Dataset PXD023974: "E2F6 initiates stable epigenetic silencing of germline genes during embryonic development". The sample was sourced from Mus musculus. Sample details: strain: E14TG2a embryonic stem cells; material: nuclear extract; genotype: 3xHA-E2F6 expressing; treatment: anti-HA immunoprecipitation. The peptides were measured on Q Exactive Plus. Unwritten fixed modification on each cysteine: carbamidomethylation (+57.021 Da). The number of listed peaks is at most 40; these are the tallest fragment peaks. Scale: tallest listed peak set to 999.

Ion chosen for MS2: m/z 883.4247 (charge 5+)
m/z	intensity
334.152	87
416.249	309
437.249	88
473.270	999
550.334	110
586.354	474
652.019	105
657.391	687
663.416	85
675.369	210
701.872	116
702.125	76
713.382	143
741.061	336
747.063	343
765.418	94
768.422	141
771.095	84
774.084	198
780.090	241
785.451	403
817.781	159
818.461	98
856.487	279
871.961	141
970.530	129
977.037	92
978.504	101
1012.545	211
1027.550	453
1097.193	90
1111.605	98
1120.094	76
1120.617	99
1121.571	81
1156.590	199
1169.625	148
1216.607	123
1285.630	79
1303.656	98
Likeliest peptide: TVVHLLSGKS[+79.9663]PKKSAEPLANTVLAS[+79.9663]ET[+79.9663]EEEGNAQALGPTAK
Reliability: 0.55
Runners-up: TVVHLLS[+79.9663]GKSPKKSAEPLANTVLAS[+79.9663]ET[+79.9663]EEEGNAQALGPTAK (confidence 0.20); TVVHLLSGKSPKKS[+79.9663]AEPLANTVLAS[+79.9663]ET[+79.9663]EEEGNAQALGPTAK (confidence 0.15)
Source protein: Treacle protein (Tcof1, O08784)
Protein positions: 145-185
Identified fragments (best match):
473.27: y5
657.39: y7
586.35: y6
1027.55: y11
785.45: y8
747.06: b21(3+)
416.25: y4
856.49: y9
780.09: b22(3+)
1012.55: b19(2+)
675.37: b19(3+)
1156.59: y12
817.78: b23(3+)
1169.63: b22(2+)
713.38: b20(3+)
871.96: b16(2+)
768.42: y8-NH3
970.53: y10
550.33: b5
977.04: b18(2+)
437.25: b4
663.42: b6
1285.63: y13
1120.09: b21(2+)